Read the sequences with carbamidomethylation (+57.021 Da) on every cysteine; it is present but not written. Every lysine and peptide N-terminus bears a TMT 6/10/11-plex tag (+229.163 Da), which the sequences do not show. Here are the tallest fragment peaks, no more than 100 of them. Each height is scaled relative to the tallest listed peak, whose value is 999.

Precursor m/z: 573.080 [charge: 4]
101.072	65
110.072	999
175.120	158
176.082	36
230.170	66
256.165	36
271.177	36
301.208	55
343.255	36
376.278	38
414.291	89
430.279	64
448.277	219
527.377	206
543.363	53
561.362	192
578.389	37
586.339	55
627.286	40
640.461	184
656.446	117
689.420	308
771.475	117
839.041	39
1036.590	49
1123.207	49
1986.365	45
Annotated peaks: y1 +R (175.120), y4 +AAI (430.279), y5 +L (543.363), y6 +L (656.446), y7 +D (771.475), y9 +HQ (1036.590), b1 +A (301.208), b2 +F (448.277), b3 +L (561.362), b4 +Q (689.420), y2-NH3 (271.177), internal-LAA (256.165), imm(Q) (101.072), imm(H) (110.072), intact tag (230.170)
Putative IDs:
1. AFLQHVISQHQDLLAAIR: secure
Modifications: only the fixed ones
Calculated monoisotopic mass: 2288.2956 Da
Share of listed intensity explained: 75%
Backbone bonds with an ion: 10 of 17
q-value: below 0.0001
Protein match: ATP synthase subunit alpha (atp5fa1, Q08BA1)
Taxon: Danio rerio
Neutral mass: 2288.291 Da
Residues the ladder does not order: H5-Q9, H10-Q11, A15-I17

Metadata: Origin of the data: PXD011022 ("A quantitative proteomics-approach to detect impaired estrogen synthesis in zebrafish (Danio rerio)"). Sample source (organism): Danio rerio. Peptides were generated by digestion with trypsin. Instrument for these spectra: Q Exactive.